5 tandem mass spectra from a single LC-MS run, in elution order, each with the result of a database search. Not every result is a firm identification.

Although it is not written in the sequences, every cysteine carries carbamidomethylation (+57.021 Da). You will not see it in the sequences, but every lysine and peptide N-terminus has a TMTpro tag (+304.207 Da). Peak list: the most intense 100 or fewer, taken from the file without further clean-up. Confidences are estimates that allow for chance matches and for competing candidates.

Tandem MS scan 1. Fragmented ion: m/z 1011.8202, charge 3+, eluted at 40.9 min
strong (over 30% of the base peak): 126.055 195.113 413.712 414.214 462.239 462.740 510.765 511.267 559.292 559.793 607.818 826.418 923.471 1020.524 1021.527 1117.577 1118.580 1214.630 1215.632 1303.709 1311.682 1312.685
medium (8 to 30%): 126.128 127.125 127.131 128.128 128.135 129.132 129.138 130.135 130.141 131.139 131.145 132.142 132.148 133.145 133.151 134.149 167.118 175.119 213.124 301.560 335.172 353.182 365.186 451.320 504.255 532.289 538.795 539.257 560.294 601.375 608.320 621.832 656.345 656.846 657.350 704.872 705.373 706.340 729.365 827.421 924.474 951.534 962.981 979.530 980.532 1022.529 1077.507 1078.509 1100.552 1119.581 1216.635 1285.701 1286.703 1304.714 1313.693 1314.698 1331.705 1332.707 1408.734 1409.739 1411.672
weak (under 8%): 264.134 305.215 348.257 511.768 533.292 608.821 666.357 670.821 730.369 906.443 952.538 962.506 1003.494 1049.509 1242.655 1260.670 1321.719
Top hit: unknown

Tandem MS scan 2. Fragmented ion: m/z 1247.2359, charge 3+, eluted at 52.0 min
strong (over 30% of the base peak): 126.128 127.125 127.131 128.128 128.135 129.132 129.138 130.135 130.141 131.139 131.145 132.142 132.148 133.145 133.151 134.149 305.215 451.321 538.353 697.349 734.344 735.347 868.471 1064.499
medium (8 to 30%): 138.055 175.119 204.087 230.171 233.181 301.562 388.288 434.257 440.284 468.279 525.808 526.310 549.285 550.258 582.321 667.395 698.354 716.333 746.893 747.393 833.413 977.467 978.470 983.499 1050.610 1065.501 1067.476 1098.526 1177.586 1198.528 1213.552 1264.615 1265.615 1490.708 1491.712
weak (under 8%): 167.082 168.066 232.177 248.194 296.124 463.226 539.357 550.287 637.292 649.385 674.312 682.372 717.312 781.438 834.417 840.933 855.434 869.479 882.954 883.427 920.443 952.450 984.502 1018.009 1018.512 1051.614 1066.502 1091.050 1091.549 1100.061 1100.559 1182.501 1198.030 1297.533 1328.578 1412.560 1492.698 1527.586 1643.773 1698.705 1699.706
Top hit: EDKS[+79.9663]PSEESTTTTS[+79.9663]PESISGSVPSSGSSGR isolated at M+1
Confidence: 75%
Not ruled out: EDKSPS[+79.9663]EESTTTTS[+79.9663]PESISGSVPSSGSSGR isolated at M+1 (5%)
The doubt is over which residue is modified.
Peaks accounted for for the leading candidate: 175.12 y1, 463.23 y5, 550.26 y6, 637.29 y7, 734.34 y8, 833.41 y9, 920.44 y10, 977.47 y11, 1064.50 y12, 1177.59 y13, 1264.62 y14, 1490.71 y16, 434.26 b1, 549.29 b2, 716.33 y8-H2O, 717.31 y8-NH3, 1050.61 b4-H3PO4, 525.81 b4-H3PO4(2+), 682.37 b7-H3PO4(2+), 746.89 b8-H3PO4(2+), 840.93 b10-H3PO4(2+), 305.22 whole tag, 126.13 reporter ion, 127.13 reporter ion, 127.13 reporter ion, 128.13 reporter ion, 128.14 reporter ion, 129.13 reporter ion, 129.14 reporter ion, 130.14 reporter ion, 130.14 reporter ion, 131.14 reporter ion, 131.15 reporter ion, 132.14 reporter ion, 132.15 reporter ion, 133.15 reporter ion, 133.15 reporter ion, 134.15 reporter ion, 526.31 b4-H3PO4(2+) iso1, 550.29 b2 iso1, 735.35 y8 iso1, 747.39 b8-H3PO4(2+) iso1, 834.42 y9 iso1, 978.47 y11 iso1, 1051.61 b4-H3PO4 iso1, 1065.50 y12 iso1, 1066.50 y12 iso2, 1265.62 y14 iso1, 1491.71 y16 iso1

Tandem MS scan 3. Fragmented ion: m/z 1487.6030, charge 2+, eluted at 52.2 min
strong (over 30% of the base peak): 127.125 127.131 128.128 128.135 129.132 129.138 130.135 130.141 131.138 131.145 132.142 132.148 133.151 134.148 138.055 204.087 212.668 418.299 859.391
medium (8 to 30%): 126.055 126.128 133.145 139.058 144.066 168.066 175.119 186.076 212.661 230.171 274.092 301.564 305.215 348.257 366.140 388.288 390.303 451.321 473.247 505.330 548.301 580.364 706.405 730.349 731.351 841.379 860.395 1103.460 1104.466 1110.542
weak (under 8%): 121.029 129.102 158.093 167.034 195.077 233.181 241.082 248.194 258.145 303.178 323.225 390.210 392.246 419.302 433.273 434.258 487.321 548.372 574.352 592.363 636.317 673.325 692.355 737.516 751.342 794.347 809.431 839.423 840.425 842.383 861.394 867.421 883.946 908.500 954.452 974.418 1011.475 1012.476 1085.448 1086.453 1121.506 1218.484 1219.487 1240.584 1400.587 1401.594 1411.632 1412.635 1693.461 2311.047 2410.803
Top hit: LSSNCSGVEGDVT[+79.9663]DEDEGAEM[+15.9949]SQR isolated at M+2
Confidence: 35%
Not ruled out: LSSN[+0.9840]CS[+79.9663]GVEGDVTDEDEGAEM[+15.9949]SQR isolated at M+1 (30%); LSSNCS[+79.9663]GVEGDVTDEDEGAEM[+15.9949]SQR isolated at M+2 (25%)
Peaks accounted for for the leading candidate: 175.12 y1, 303.18 y2, 390.21 y3, 794.35 y7, 418.30 b1, 505.33 b2, 592.36 b3, 706.41 b4, 158.09 y1-NH3, 473.25 y4-CH4SO, 673.33 y6-CH4SO, 730.35 y7-CH4SO, 859.39 y8-CH4SO, 974.42 y9-CH4SO, 1103.46 y10-CH4SO, 1218.48 y11-CH4SO, 487.32 b2-H2O, 574.35 b3-H2O, 390.30 a1, 305.22 whole tag, 126.13 reporter ion, 127.13 reporter ion, 127.13 reporter ion, 128.13 reporter ion, 128.14 reporter ion, 129.13 reporter ion, 129.14 reporter ion, 130.14 reporter ion, 130.14 reporter ion, 131.14 reporter ion, 131.15 reporter ion, 132.14 reporter ion, 132.15 reporter ion, 133.15 reporter ion, 133.15 reporter ion, 134.15 reporter ion, 419.30 b1 iso1, 731.35 y7-CH4SO iso1, 860.40 y8-CH4SO iso1, 861.39 y8-CH4SO iso2, 1104.47 y10-CH4SO iso1, 1219.49 y11-CH4SO iso1

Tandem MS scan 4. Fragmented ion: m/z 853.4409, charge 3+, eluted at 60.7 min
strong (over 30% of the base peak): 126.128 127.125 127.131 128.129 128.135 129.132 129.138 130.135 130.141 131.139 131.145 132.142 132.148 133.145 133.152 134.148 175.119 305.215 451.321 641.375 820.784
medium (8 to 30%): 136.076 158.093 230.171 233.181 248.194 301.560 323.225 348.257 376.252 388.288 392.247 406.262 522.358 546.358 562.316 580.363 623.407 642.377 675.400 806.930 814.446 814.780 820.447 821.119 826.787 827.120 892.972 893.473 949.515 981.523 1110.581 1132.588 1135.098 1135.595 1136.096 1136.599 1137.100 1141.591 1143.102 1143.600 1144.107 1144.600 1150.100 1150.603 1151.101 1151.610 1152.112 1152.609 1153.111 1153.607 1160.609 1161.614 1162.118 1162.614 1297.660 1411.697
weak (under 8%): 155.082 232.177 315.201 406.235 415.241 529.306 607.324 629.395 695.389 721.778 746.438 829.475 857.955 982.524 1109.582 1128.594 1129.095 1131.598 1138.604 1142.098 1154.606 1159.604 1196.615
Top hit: TSS[+79.9663]IATALNTSGAGGSRPAQAVR isolated at M+1
Confidence: 98%
Elemental formula: C96[13C]7H179N32[15N]2O39P | Residues the ladder does not order: S2-S3, A5-T6, A7-T10, S11-R17, P18-V22
Peaks accounted for: 175.12 y1, 641.38 y6, 607.32 y13(2+), 806.93 y17(2+), 892.97 y19(2+), 949.52 y20(2+), 406.26 b1, 158.09 y1-NH3, 981.52 y10-NH3, 1109.58 y12-NH3, 1196.62 y13-NH3, 1297.66 y14-NH3, 1411.70 y15-NH3, 562.32 b3-H3PO4, 675.40 b4-H3PO4, 746.44 b5-H3PO4, 820.45 precursor-H3PO4(3+), 305.22 whole tag, 126.13 reporter ion, 127.13 reporter ion, 127.13 reporter ion, 128.13 reporter ion, 128.14 reporter ion, 129.13 reporter ion, 129.14 reporter ion, 130.14 reporter ion, 130.14 reporter ion, 131.14 reporter ion, 131.15 reporter ion, 132.14 reporter ion, 132.15 reporter ion, 133.15 reporter ion, 133.15 reporter ion, 134.15 reporter ion, 642.38 y6 iso1, 820.78 precursor-H3PO4(3+) iso1, 821.12 precursor-H3PO4(3+) iso2, 893.47 y19(2+) iso1, 982.52 y10-NH3 iso1, 1110.58 y12-NH3 iso1

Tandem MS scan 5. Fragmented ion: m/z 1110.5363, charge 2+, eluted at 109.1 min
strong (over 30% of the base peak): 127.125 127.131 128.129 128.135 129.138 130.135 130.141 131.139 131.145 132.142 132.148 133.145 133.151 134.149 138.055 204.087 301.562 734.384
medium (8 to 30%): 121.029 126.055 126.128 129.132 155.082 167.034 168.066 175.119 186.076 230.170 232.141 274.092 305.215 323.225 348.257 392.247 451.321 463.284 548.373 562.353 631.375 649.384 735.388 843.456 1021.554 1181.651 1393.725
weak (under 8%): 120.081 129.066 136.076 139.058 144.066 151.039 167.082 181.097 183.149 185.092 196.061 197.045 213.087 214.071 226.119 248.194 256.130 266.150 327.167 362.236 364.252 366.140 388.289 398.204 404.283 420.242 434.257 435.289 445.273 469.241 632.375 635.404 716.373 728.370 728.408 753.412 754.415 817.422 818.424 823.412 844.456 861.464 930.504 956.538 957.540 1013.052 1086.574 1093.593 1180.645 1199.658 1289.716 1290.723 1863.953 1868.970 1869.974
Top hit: SAVS[+79.9663]PDLHIT[+79.9663]PIYEGR isolated at M+1
Confidence: 70%
Peaks accounted for: 175.12 y1, 232.14 y2, 734.38 y6, 392.25 b1, 463.28 b2, 562.35 b3, 716.37 y6-H2O, 817.42 y7-H3PO4, 930.50 y8-H3PO4, 1180.65 y10-H3PO4, 445.27 b2-H2O, 631.38 b4-H3PO4, 843.46 b6-H3PO4, 956.54 b7-H3PO4, 1093.59 b8-H3PO4, 364.25 a1, 435.29 a2, 136.08 immonium Y, 305.22 whole tag, 126.13 reporter ion, 127.13 reporter ion, 127.13 reporter ion, 128.13 reporter ion, 128.14 reporter ion, 129.13 reporter ion, 129.14 reporter ion, 130.14 reporter ion, 130.14 reporter ion, 131.14 reporter ion, 131.15 reporter ion, 132.14 reporter ion, 132.15 reporter ion, 133.15 reporter ion, 133.15 reporter ion, 134.15 reporter ion, 632.38 b4-H3PO4 iso1, 735.39 y6 iso1, 818.42 y7-H3PO4 iso1, 844.46 b6-H3PO4 iso1, 957.54 b7-H3PO4 iso1, 1181.65 y10-H3PO4 iso1

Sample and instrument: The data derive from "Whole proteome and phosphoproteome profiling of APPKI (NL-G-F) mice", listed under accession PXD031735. Sample organism: Mus musculus. Digestion was done with trypsin. Acquisition: HCD on Q Exactive HF.